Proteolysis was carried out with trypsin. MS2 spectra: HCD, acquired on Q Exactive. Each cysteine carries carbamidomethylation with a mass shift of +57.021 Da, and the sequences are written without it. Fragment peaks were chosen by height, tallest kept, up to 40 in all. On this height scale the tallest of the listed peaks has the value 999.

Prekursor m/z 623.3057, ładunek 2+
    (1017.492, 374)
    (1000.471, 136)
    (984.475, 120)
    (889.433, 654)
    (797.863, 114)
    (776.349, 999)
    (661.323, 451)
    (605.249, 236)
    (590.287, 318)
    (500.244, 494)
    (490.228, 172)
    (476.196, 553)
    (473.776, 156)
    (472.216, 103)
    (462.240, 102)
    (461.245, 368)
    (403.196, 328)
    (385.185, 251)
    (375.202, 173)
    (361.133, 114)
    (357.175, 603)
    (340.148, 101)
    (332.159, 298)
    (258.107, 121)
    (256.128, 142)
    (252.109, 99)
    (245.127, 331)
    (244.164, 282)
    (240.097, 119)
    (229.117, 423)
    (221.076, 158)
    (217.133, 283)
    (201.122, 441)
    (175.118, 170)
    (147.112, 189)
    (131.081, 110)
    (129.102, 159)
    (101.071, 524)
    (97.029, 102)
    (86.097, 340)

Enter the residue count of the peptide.
Residue count: 11.

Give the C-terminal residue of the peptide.
Arginine, written R.

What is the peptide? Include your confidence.
VEQLDAESQAR
Match probability: 99%
Other contenders: none found

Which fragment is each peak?
175.118 [y(1)+ +R], 461.245 [y(4)+ +SQA], 590.287 [y(5)+ +E], 661.323 [y(6)+ +A], 776.349 [y(7)+ +D], 889.433 [y(8)+ +L], 1017.492 [y(9)+ +Q], 229.117 [b(2)+ +VE], 357.175 [b(3)+ +Q], 500.244 [y(9)-H2O++], 340.148 [b(3)-NH3+], 201.122 [a(2)+], 240.097 [internal EQ-H2O], 258.107 [internal EQ], 86.097 [imm L/I], 101.071 [imm Q]

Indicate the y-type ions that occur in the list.
y1, y4, y5, y6, y7, y8 and y9.

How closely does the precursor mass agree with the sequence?
The expected m/z is 623.3071, making the error -2.3 ppm.

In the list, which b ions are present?
b2 and b3.

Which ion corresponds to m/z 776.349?
That peak, m/z 776.349, is y(7)+: the last 7 residues (DAESQAR), charge 1+.